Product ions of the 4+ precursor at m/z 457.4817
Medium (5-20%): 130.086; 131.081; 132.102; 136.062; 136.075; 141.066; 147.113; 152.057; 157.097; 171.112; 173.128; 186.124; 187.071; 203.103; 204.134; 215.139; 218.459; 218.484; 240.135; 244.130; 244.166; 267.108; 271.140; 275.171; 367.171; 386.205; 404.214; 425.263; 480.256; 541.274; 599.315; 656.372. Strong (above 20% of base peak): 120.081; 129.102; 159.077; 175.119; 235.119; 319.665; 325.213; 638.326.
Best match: VGTGEFAQGKVDPHEAGK, 90%
Elemental formula: C79H123N23O27 | Monoisotopic mass: 1825.8959 Da | Intensity explained: 64% | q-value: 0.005 | Precursor neutral mass: 1825.898 Da | Order taken from the database: V1-G2, T3-D12
Matched peaks:
imm. F: 120.081
a2: 129.102
y1-17: 130.086
int GT-28: 131.081
int GT-18: 141.066
y1: 147.113
b2: 157.097
int GT: 159.077
y2-18: 186.124
int GE: 187.071
y2: 204.134
int PH: 235.119
b3-18: 240.135
int HE: 267.108
y5(2+): 271.140
y3: 275.171
y6(2+): 319.665
y4-18: 386.205
y4: 404.214
y5: 541.274
y6: 638.326

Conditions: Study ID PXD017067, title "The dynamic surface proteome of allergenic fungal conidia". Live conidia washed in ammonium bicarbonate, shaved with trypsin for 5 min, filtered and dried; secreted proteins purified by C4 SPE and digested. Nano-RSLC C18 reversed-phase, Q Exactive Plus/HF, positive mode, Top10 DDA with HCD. Recorded for this sample: organism: Alternaria alternata; material: resting conidia. The proteins underwent trypsin digestion.